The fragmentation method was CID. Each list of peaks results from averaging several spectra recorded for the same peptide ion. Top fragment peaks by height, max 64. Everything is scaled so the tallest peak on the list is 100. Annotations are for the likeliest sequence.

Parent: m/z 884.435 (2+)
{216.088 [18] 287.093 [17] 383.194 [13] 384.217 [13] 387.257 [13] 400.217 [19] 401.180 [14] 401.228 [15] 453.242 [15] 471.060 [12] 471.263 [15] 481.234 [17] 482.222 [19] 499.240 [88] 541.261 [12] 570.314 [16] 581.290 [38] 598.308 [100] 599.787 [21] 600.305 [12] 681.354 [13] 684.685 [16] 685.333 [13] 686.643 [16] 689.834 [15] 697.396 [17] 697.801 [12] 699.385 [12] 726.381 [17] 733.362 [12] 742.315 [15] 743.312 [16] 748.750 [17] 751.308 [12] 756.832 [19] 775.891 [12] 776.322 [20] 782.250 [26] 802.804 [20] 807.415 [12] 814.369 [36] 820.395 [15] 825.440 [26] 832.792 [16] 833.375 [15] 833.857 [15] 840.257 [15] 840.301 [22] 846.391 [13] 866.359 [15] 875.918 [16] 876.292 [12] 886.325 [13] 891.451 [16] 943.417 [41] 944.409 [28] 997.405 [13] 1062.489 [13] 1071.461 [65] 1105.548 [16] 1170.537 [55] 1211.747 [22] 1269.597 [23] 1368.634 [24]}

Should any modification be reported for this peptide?
Negative.

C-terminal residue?
R (arginine).

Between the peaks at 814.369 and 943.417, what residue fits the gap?
Taking the difference yields 129.048, in agreement with glutamate (E), residue mass 129.043.

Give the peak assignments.
400.22 is y3, 471.26 is y4, 814.37 is y7, 943.42 is y8, 1071.46 is y9, 1170.54 is y10, 1269.60 is y11, 287.09 is b3, 499.24 is b5, 598.31 is b6, 697.40 is b7, 825.44 is b8, 1368.63 is b13, 383.19 is y3-NH3, 481.23 is b5-H2O, 482.22 is b5-NH3, 581.29 is b6-NH3, 807.42 is b8-H2O, 570.31 is a6, 875.92 is p-NH3^2, 384.22 is int. GNLV, 944.41 is y8 M+1

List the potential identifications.
DGNLVVVQEDNNAPQR 0.99

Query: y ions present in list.
y3, y4, y7, y8, y9, y10 and y11.

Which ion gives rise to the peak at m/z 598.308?
At m/z 598.308: b6, corresponding to the first 6 residues (DGNLVV), charge 1+.